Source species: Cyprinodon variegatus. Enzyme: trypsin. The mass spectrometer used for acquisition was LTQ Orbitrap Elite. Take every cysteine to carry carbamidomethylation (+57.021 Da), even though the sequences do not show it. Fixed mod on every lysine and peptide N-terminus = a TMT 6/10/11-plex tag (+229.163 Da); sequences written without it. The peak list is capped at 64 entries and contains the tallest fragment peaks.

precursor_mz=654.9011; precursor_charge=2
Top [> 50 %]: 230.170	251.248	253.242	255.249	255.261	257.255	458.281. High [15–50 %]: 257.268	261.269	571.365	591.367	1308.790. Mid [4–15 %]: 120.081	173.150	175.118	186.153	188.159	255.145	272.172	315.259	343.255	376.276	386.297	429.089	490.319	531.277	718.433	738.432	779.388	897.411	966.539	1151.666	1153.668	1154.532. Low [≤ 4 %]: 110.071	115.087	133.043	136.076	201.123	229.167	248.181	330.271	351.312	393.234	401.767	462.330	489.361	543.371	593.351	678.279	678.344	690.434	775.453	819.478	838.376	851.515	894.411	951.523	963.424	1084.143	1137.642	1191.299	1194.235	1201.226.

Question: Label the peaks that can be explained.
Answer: 120.08 [imm. F] | 230.17 [cleaved tag] | 315.26 [a1] | 343.26 [b1] | 376.28 [y1] | 458.28 [b2] | 490.32 [y2] | 543.37 [a3] | 571.37 [b3] | 591.37 [y3] | 690.43 [a4] | 718.43 [b4] | 738.43 [y4] | 819.48 [b5] | 851.52 [y5] | 966.54 [y6] | 1308.79 [precursor]

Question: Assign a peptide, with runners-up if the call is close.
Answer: IDIFTNK
Confidence in the match: 99%

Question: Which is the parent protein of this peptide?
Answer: Eukaryotic translation initiation factor 5A (A0A3Q2D3X4), residues 62 to 68.